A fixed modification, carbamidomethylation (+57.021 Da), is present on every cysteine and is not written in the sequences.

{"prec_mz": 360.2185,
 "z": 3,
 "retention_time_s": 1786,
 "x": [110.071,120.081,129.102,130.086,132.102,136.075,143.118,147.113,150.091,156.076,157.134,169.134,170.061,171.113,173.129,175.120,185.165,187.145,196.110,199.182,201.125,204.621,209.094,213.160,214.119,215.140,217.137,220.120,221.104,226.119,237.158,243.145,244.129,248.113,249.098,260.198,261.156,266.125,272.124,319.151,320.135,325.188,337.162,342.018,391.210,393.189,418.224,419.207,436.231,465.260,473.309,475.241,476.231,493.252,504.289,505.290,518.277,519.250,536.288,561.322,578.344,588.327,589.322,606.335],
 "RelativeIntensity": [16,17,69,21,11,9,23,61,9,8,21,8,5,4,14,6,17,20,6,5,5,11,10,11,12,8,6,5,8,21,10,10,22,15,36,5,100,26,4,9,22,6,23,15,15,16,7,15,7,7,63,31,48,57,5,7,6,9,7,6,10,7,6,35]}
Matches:
1. QHAVGIIVNK: confident
Modified residues: none
Molecular formula: C48H83N15O13
Mass error: +3.9 ppm
Matched intensity: 67%
Backbone bonds with an ion: 7 of 9
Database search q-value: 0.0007
Protein match: Large ribosomal subunit protein eL21 (rpl21, Q6IQQ0)
Taxon: Danio rerio
Precursor neutral mass: 1077.634 Da
Cleavage: one end was not made by the enzyme
Order taken from the database: Q1-H2, I7-V8
Identified fragments:
ion	m/z
immonium H	110.071
y1-H2O+	129.102
y1-NH3+	130.086
int. AV-CO	143.118
y1+	147.113
int. AV	171.113
int. IV-CO	185.165
int. IV	213.160
int. VN	214.119
y4++	237.158
y2-H2O+	243.145
y2-NH3+	244.129
b2-H2O+	248.113
b2-NH3+	249.098
y2+	261.156
b2+	266.125
b3-H2O+	319.151
b3-NH3+	320.135
b3+	337.162
b4-H2O+	418.224
b4-NH3+	419.207
b4+	436.231
a5+	465.260
y4+	473.309
b5-H2O+	475.241
b5+	493.252
a6+	578.344
b6-H2O+	588.327
b6+	606.335

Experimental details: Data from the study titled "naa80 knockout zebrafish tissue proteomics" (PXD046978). The sample originates from Danio rerio. The sample: material: gut; genotype: wild type. The digesting enzyme was trypsin. Instrument: Orbitrap Exploris 480, HCD.